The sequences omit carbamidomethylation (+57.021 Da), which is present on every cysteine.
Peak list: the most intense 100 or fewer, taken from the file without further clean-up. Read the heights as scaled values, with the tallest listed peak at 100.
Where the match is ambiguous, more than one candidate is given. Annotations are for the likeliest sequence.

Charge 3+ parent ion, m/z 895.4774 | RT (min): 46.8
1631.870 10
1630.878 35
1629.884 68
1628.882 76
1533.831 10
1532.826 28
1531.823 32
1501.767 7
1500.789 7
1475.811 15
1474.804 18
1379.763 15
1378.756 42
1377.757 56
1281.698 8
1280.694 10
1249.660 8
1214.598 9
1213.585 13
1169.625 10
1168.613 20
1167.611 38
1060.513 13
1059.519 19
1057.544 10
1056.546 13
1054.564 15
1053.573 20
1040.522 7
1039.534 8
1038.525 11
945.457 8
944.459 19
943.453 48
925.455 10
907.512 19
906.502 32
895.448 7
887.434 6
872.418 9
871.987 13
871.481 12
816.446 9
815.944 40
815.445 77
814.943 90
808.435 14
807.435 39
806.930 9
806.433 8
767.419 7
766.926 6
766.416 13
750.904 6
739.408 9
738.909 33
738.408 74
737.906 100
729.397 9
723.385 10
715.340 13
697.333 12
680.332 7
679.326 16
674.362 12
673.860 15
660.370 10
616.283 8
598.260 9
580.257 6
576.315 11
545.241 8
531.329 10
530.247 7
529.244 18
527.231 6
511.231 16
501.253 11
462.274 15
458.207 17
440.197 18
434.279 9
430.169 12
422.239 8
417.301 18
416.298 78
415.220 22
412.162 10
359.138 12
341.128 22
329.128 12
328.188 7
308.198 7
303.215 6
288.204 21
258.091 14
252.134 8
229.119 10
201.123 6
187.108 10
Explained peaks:
y2 +RK 303.215
y3 +I 416.298
y4 +D 531.329
y5 +E 660.370
y6 +F 807.435
y7 +V 906.502
y8 +F 1053.573
y9 +N 1167.611
y10 +I 1280.694
y11 +P 1377.757
y12 +P 1474.804
y12++ 737.906
y13 +G 1531.823
y13++ 766.416
y14 +P 1628.882
y14++ 814.943
y15++ +I 871.481
b3 +APC 329.128
b4 +T 430.169
b5 +V 529.244
b6 +S 616.283
b7 +V 715.340
b9 +LD 943.453
b10 +I 1056.546
y12-NH3++ 729.397
y14-NH3++ 806.433
y22-H2O++ 1249.660
b4-H2O 412.162
b5-H2O 511.231
b6-H2O 598.260
b7-H2O 697.333
b9-H2O 925.455
b10-H2O 1038.525
internal VS 187.108
internal TV 201.123
internal LD 229.119
internal PGP 252.134
internal PC 258.091
internal PPI 308.198
internal VLD 328.188
internal PCT-H2O 341.128
internal PCT 359.138
internal SVLD 415.220
internal PPIN 422.239
internal PCTV 458.207
internal PGPPI 462.274
internal PCTVS 545.241
internal PGPPIN 576.315
y3 iso1 417.301
b5 iso1 530.247
y12++ iso1 738.408
y12++ iso2 738.909
y12++ iso3 739.408
y14-NH3++ iso1 806.930
y6 iso1 808.435
y14++ iso1 815.445
y14++ iso2 815.944
y14++ iso3 816.446
y15++ iso1 871.987
y7 iso1 907.512
b9 iso1 944.459
b9 iso2 945.457
b10-H2O iso1 1039.534
b10 iso1 1057.544
y9 iso1 1168.613
y9 iso2 1169.625
y10 iso1 1281.698
y11 iso1 1378.756
y11 iso2 1379.763
y12 iso1 1475.811
y13 iso1 1532.826
y13 iso2 1533.831
y14 iso1 1629.884
y14 iso2 1630.878
y14 iso3 1631.870
Proposed peptide: APCTVSVLDIPGPPINFVFEDIRK - near certain
Modified residues: only the fixed ones; Chemical formula: C123H194N30O35S; Error: +2.2 ppm; Bonds covered: 19 of 23; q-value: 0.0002

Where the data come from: Organism: Sus scrofa domesticus. Experimental condition: material: decellularized heart extracellular matrix hydrogel. Digestion was done with trypsin. Instrument: Q Exactive HF; fragmentation: HCD.